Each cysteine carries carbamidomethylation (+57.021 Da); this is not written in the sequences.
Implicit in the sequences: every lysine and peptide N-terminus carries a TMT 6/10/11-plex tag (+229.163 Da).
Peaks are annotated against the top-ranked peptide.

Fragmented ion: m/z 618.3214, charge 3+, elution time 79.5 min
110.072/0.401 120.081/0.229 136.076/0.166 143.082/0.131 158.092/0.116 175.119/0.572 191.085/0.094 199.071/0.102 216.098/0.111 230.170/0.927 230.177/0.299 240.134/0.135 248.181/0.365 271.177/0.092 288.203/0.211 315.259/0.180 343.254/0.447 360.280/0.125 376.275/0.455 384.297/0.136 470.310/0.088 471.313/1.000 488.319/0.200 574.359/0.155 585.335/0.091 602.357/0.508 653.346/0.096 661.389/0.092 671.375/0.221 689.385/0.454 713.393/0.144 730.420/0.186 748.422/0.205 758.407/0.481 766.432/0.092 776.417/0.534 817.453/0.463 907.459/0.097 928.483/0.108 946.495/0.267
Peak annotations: 471.313: b2 | 230.170: tag ion | 175.119: y1 | 776.417: b5 | 602.357: b3 | 758.407: b5-18 | 817.453: y7 | 689.385: b4 | 343.254: b1 | 946.495: y8 | 671.375: b4-18 | 288.203: y2 | 748.422: a5 | 488.319: y4 | 730.420: y6 | 315.259: a1 | 574.359: a3 | 713.393: y6-17 | 158.092: y1-17 | 216.098: int(SQ) | 928.483: y8-18 | 907.459: b6 | 661.389: a4 | 271.177: y2-17 | 470.310: y4-18
Top hit: IQMSSMESQNSLLR
Match probability: 0.99
PTMs: only the fixed ones
Theoretical neutral mass: 1851.9386 Da
Precursor mass error: +2.1 ppm
Matched intensity: 73%
Bonds covered: 11 of 13
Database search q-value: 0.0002
Neutral mass: 1851.942 Da
Order not shown by the fragments: Q9-N10, S11-L12

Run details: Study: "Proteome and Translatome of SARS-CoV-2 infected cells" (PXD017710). Biological source: Homo sapiens. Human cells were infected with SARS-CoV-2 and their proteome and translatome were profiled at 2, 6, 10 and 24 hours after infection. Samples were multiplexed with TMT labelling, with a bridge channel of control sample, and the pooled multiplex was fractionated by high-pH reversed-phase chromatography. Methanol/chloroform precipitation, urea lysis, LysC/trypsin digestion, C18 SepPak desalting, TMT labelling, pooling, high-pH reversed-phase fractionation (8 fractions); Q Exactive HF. The sample: run type: fraction series; material: cells; fraction: 5. Protease used: trypsin. Note that the data were acquired on Q Exactive HF with HCD fragmentation.